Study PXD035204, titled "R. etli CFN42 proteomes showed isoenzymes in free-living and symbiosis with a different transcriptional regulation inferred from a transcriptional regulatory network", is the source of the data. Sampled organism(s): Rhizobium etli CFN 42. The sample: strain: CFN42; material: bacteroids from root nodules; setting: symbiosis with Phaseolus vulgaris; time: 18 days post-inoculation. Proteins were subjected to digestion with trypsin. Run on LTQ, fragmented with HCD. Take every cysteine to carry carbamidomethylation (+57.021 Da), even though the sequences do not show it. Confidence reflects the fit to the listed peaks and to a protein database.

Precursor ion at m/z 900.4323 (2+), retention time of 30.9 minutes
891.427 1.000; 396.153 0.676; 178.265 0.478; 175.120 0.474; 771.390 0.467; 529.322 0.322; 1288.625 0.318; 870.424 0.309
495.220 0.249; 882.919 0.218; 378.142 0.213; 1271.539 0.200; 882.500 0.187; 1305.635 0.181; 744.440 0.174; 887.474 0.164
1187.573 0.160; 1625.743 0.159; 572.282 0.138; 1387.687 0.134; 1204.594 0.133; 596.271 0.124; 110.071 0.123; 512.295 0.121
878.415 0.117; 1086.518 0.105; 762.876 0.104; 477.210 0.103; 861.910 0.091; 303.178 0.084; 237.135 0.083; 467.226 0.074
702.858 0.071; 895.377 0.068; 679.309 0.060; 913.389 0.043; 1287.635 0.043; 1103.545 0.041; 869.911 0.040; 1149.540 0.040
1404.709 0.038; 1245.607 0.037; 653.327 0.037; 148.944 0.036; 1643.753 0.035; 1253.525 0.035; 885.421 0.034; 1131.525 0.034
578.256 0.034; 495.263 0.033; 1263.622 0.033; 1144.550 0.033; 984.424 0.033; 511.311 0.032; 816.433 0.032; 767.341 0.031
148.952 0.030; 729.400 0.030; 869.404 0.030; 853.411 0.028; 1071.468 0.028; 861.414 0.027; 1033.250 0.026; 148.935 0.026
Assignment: [Acetyl]-SEHVTTSEASAEPTRR
Confidence: 99%
Molecular formula: C72H118N24O30; Calculated mass: 1798.8446 Da; Precursor mass error: +3.0 ppm; Matched intensity: 73%; Bond coverage: 10 of 15; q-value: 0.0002; Protein: Ubiquinol-cytochrome c reductase iron-sulfur subunit (fbcF, Q2K5T1); Position in protein: 2-17; Species: Rhizobium etli; Measured neutral mass: 1798.850 Da
Peak labels:
y1 +R	175.120
y4 +PTR	529.322
y6 +AE	729.400
y7 +S	816.433
y8 +A	887.474
y10 +SE	1103.545
y11 +T	1204.594
y12 +T	1305.635
y12²⁺	653.327
y13 +V	1404.709
y13²⁺	702.858
y14²⁺ +H	771.390
b3 +[Acetyl]-SEH	396.153
b4 +V	495.220
b5 +T	596.271
b8 +TSE	913.389
b9 +A	984.424
b10 +S	1071.468
b12 +AE	1271.539
b15 +PTR	1625.743
y4-H2O	511.311
y4-NH3	512.295
y10-NH3	1086.518
y11-NH3	1187.573
y12-H2O	1287.635
y12-NH3	1288.625
y13-NH3	1387.687
y14-NH3²⁺	762.876
b3-H2O	378.142
b4-H2O	477.210
b5-H2O	578.256
b6-H2O	679.309
b8-H2O	895.377
b12-H2O	1253.525
a4	467.226
precursor-H2O²⁺	891.427
internal HV	237.135
imm. H	110.071